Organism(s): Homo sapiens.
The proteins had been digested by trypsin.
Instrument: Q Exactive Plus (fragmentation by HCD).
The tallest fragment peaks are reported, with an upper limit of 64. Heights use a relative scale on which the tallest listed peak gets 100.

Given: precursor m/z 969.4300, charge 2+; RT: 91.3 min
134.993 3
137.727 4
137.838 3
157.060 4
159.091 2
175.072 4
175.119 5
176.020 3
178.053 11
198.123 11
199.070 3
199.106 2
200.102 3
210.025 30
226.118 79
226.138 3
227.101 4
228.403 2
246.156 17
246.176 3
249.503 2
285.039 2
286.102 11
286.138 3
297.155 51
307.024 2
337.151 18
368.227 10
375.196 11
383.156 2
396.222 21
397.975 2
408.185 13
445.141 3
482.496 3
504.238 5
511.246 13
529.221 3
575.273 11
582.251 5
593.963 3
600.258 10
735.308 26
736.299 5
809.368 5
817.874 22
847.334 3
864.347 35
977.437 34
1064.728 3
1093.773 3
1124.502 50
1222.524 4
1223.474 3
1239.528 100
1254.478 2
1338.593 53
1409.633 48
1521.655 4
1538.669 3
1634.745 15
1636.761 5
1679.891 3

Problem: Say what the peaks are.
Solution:
ion	m/z
y10	1239.53
int. PQ	226.12
y11	1338.59
int. PQA	297.16
y9	1124.50
y12	1409.63
y7	864.35
y8	977.44
y6	735.31
y14^2+	817.87
int. PQAV	396.22
y2	246.16
y14	1634.75
int. PQAVD	511.25
b3-H2O	286.10
int. PQ-CO	198.12
y5	575.27
y3	375.20
b6	600.26
y14-NH3^2+	809.37
b6-H2O	582.25
y1	175.12
y4	504.24
b2-H2O	157.06
b2	175.07
int. EP	227.10
y7-NH3	847.33
int. QA	200.10
int. AVD	286.14
b5	529.22
b4-H2O	383.16
int. EP-CO	199.11

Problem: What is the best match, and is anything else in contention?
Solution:
1. SSEPQAVDFLEC(cam)AEEAR [99%]

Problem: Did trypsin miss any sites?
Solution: No.